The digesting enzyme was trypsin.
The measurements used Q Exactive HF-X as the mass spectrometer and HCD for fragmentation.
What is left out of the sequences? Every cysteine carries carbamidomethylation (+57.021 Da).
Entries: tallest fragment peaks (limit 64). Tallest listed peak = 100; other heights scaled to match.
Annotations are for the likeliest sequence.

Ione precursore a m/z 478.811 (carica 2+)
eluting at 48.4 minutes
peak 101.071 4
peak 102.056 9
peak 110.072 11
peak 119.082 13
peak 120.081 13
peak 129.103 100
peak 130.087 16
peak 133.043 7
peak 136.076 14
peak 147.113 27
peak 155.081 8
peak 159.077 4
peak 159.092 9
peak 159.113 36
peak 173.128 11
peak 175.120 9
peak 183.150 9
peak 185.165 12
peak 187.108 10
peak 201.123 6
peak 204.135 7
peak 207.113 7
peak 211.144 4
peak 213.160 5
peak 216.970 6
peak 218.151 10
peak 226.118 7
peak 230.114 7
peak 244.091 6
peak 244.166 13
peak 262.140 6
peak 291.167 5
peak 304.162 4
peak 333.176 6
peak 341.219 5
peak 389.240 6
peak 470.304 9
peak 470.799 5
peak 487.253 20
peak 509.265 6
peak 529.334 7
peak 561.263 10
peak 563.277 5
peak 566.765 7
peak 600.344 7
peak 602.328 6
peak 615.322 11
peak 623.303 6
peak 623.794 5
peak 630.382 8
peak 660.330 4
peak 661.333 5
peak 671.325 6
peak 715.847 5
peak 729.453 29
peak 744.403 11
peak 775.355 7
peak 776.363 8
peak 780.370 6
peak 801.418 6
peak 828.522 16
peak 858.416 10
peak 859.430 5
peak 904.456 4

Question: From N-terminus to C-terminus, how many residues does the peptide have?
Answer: Residue count: 8.

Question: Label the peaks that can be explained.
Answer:
147.113,y1 +K
389.240,y3 +LE
630.382,y5 +LQ
729.453,y6 +V
828.522,y7 +V
129.103,y1-H2O
130.087,y1-NH3
211.144,b2-NH3
470.304,precursor-NH3 2+
101.071,Imm-Q
102.056,Imm-E

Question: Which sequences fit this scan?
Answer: KVVLQLEK
Assignment confidence: 0.99

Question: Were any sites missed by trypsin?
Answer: Yes, 1: after K1.

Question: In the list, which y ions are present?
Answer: y1, y3, y5, y6 and y7.

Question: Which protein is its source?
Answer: Inositol polyphosphate-5-phosphatase A (Inpp5a, Q7TNC9), residues 276 to 283.

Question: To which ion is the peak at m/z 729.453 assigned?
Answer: That peak, m/z 729.453, is y6: the last 6 residues (VLQLEK), charge 1+.